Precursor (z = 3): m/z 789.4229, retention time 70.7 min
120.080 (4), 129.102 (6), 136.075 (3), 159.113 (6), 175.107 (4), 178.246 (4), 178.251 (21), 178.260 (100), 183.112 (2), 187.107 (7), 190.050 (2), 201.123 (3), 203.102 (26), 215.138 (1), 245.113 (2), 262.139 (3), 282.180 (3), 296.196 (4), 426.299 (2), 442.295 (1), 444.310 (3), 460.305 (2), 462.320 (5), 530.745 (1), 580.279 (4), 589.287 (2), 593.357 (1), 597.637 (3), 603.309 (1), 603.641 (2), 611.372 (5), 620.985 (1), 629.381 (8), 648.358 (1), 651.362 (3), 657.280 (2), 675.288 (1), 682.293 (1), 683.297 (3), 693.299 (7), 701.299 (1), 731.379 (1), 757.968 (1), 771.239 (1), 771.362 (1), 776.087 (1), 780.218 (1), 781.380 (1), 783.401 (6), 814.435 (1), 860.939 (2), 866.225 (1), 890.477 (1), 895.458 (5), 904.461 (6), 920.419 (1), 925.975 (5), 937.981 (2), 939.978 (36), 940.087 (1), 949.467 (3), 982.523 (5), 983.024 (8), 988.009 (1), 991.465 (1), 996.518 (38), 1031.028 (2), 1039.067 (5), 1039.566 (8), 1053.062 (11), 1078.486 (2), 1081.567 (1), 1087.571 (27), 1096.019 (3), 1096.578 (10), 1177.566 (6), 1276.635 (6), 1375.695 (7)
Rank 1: ISVPDRDPASPLRMANSALISVG
Chance of being right: 90%
Modified residues: none | Formula: C101H172N30O33S | Explained intensity: 33% | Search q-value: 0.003 | Source protein: Transmembrane glycoprotein NMB (GPNMB, Q14956) | Location: 483-505 | Protein's organism: Homo sapiens | Stretches of unproven order: I1-S2, V3-D7, P8-N16, V22-G23
Annotation: {"y2": 175.107, "b2-H2O": 183.112, "b2": 201.123, "y3": 262.139, "b3-H2O": 282.180, "b7": 783.401, "y9-NH3": 814.435, "b16(2+)": 860.939, "b17-H2O(2+)": 895.458, "b17(2+)": 904.461, "b18(2+)": 939.978, "b19-NH3(2+)": 988.009, "b19(2+)": 996.518, "b20(2+)": 1053.062, "b21-H2O(2+)": 1087.571, "b21(2+)": 1096.578}

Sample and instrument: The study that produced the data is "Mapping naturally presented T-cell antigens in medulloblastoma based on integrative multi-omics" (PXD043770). The sample was sourced from Homo sapiens. Experimental condition: material: brain tumor tissue; clinical group: medulloblastoma; extract: HLA class II immunoprecipitation (Tü39 and L243). Peptides analyzed as is, no protease digest. The measurements used Orbitrap Fusion Lumos as the mass spectrometer and HCD for fragmentation.